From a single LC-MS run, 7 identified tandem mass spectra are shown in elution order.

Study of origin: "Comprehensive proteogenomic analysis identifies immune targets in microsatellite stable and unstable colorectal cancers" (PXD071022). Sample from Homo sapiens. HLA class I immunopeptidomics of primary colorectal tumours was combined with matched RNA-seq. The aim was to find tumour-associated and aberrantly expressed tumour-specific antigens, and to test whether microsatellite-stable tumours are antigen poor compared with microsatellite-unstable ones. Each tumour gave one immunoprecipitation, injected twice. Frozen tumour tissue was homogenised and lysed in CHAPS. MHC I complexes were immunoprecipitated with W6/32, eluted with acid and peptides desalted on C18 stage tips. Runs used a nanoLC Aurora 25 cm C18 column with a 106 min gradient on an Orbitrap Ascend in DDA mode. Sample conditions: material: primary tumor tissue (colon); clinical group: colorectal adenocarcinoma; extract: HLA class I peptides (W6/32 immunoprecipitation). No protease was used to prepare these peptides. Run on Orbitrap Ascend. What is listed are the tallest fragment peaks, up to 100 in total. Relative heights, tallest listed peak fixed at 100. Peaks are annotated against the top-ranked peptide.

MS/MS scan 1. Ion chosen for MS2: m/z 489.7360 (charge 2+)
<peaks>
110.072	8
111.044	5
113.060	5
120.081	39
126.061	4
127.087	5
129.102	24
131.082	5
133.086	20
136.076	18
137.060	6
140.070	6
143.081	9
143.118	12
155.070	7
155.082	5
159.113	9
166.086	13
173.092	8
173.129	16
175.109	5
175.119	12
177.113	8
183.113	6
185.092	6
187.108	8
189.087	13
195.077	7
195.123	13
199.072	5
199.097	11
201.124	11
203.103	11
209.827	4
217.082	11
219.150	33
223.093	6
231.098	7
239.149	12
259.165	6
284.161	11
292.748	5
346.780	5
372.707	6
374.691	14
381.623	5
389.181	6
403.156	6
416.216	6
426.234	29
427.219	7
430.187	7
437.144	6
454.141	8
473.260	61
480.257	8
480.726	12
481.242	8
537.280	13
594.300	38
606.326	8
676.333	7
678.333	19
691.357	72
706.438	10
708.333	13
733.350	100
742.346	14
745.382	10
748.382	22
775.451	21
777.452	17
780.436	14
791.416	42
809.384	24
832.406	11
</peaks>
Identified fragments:
166.086  y1
480.257  y4
537.280  y5
594.300  y6
691.357  y7
748.382  y8
374.691  y8^2
231.098  b2
832.406  y9-17
203.103  a2
480.726  p-18^2
120.081  F immonium
Call: ETGPGGASRF - very high
PTMs: none
Chemical formula: C41H63N13O15
Monoisotopic mass: 977.4567 Da

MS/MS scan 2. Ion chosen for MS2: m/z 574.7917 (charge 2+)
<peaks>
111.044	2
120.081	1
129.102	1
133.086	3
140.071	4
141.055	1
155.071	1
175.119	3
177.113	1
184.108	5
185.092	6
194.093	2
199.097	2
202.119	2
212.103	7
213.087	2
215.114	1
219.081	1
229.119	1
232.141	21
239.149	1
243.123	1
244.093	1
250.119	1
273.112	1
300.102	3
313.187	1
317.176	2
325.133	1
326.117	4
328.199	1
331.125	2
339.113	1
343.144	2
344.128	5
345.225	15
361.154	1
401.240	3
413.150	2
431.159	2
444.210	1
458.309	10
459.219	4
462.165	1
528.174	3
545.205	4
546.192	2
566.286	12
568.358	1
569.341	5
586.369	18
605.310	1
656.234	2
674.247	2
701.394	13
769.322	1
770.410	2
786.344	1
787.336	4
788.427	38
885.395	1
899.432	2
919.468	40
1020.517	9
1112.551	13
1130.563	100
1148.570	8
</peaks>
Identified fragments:
175.119  y1
232.141  y2
345.225  y3
458.309  y4
586.369  y5
701.394  y6
788.427  y7
919.468  y8
1020.517  y9
361.154  b3
215.114  y2-17
328.199  y3-17
569.341  y5-17
770.410  y7-18
212.103  b2-18
213.087  b2-17
343.144  b3-18
344.128  b3-17
431.159  b4-17
545.205  b5-18
546.192  b5-17
674.247  b6-17
786.344  b7-18
787.336  b7-17
899.432  b8-18
202.119  a2
1148.570  p
219.081  int. MS
244.093  int. DQ
331.125  int. SDQ
444.210  int. SDQI
462.165  int. MSDQ
Call: QTMSDQIIGR - very high
PTMs: none
Chemical formula: C46H81N15O17S
Monoisotopic mass: 1147.5656 Da

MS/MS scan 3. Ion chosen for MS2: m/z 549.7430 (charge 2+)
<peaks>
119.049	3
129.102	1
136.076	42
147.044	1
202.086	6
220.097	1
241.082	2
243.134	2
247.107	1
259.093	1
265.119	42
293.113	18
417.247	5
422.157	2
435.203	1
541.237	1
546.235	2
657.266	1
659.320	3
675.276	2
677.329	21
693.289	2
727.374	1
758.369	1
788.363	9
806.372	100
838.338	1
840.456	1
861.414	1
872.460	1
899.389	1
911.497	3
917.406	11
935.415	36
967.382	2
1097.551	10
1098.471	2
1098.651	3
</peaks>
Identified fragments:
417.247  y3
677.329  y5
806.372  y6
935.415  y7
293.113  b2
422.157  b3
838.338  b6
967.382  b7
243.134  y2-18
659.320  y5-18
788.363  y6-18
917.406  y7-18
265.119  a2
1098.471  p
241.082  int. EE-18
259.093  int. EE
546.235  int. EEMR
136.076  Y immonium
Call: YEEEMREL - very high
PTMs: none
Chemical formula: C46H71N11O18S
Monoisotopic mass: 1097.4699 Da

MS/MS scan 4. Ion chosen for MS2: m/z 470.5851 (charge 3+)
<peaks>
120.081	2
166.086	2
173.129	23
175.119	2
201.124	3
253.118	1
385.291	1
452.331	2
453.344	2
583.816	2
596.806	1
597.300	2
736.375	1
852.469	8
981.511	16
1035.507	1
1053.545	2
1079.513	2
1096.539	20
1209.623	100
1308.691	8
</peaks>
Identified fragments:
175.119  y1
597.300  y5
852.469  y7
981.511  y8
1096.539  y9
1209.623  y10
1308.691  y11
201.124  b2
736.375  y6-17
1079.513  y9-17
596.806  y10-17^2
173.129  a2
Call: TVIDEVRTGTYR - very high
PTMs: none
Chemical formula: C60H100N18O21
Monoisotopic mass: 1408.7310 Da

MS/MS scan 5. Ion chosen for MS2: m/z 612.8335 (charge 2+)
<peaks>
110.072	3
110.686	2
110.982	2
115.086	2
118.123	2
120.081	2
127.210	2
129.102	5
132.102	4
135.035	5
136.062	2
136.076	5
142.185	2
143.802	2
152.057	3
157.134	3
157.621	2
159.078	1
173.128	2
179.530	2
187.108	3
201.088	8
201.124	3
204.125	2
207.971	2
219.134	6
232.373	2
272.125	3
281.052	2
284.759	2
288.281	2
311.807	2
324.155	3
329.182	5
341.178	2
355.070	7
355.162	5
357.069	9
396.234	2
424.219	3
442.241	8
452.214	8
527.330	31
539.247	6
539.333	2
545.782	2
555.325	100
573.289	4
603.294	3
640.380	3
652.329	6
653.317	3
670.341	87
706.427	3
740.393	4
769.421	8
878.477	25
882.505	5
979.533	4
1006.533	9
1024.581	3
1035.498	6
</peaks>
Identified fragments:
132.102  y1
219.134  y2
573.289  y5
670.341  y6
442.241  b4
555.325  b5
878.477  b8
1006.533  b9
201.124  y2-18
329.182  y3-18
652.329  y6-18
653.317  y6-17
527.330  a5
324.155  int. PPE
355.162  int. PEQ
452.214  int. PPEQ
539.247  int. PPEQS
Call: REVGIPPEQSL - high
PTMs: none
Chemical formula: C53H89N15O18
Monoisotopic mass: 1223.6510 Da

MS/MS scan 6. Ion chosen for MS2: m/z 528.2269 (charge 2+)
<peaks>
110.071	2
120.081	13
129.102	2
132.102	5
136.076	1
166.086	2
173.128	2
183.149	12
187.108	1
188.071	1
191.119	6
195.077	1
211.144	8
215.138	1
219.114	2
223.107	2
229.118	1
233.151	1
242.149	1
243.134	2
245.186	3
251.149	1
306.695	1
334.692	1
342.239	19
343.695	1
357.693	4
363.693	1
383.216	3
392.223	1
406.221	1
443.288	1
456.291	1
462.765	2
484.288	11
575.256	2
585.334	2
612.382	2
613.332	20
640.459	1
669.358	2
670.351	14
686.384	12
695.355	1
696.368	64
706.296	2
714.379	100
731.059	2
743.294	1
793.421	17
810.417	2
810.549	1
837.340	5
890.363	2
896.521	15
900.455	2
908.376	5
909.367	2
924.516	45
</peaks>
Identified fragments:
166.086  y1
223.107  y2
575.256  y6
706.296  y7
837.340  y8
908.376  y9
219.114  b2
890.363  b9
191.119  a2
110.071  H immonium
120.081  F immonium
Call: FAMMHGGTGF - high
PTMs: none
Chemical formula: C47H66N12O12S2
Monoisotopic mass: 1054.4365 Da

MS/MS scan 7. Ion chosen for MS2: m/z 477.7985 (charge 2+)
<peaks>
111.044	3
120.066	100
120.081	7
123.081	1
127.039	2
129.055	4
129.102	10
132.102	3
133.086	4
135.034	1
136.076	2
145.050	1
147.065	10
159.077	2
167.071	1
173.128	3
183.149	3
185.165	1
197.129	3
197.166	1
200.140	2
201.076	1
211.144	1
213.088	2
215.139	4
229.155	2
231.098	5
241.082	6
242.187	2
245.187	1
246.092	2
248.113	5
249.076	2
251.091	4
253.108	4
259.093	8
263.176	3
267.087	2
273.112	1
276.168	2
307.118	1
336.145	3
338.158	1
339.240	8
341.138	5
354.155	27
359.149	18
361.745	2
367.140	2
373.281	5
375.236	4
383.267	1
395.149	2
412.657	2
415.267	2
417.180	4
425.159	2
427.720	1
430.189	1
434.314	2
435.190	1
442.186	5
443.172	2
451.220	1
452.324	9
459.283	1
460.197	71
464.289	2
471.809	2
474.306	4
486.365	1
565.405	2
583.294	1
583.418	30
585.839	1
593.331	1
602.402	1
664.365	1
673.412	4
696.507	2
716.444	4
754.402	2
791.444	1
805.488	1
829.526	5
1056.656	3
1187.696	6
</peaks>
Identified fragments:
132.102  y1
245.187  y2
373.281  y3
486.365  y4
583.418  y5
696.507  y6
259.093  b2
241.082  b2-18
451.220  b4-18
805.488  b7-18
231.098  a2
Call: EEIPLKIL - high
PTMs: none
Chemical formula: C45H79N9O13
Monoisotopic mass: 953.5797 Da
Another precursor seems to contribute: ELMNILNKVVTR/3 at m/z 477.28, with y2 276.168, y3 375.236, y4 474.306, y5 602.402, y6 716.444, y7 829.526, y9 1056.656, y10 1187.696